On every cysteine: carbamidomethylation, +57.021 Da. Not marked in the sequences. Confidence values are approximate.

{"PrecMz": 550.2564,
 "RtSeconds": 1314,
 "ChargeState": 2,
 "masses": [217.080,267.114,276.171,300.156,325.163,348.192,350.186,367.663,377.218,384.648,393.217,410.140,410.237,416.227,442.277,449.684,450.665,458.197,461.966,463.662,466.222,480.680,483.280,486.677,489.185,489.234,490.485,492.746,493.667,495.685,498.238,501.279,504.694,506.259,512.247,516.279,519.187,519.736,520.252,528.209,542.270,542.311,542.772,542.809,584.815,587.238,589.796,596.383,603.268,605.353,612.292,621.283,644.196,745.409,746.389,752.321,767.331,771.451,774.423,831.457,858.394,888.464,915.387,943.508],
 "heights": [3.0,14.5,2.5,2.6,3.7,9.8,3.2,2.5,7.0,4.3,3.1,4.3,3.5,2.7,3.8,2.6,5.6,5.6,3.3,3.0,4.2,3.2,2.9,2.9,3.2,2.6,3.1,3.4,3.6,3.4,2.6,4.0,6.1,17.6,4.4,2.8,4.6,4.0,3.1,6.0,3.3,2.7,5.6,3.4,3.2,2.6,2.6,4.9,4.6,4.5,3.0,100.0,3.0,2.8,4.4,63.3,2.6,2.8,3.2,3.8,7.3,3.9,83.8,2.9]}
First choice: ALYMDETTR
Chance of being right: 0.99
Mods: none | Chemical formula: C46H74N12O17S | Intensity explained: 61% | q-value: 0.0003
Labelled peaks: y2 276.171 | b3 348.192 | y6-H2O++ 367.663 | y3 377.218 | int. YMD 410.140 | y7-NH3++ 449.684 | y7++ 458.197 | y4-NH3 489.234 | y4 506.259 | y5-H2O 603.268 | y5 621.283 | y6 752.321 | y7 915.387

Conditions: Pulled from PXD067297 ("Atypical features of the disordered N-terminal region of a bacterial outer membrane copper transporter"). Source species: Caulobacter vibrioides NA1000. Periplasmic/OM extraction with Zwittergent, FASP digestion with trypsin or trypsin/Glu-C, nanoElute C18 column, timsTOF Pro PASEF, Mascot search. The digest was prepared with trypsin. Acquisition instrument: timsTOF Pro.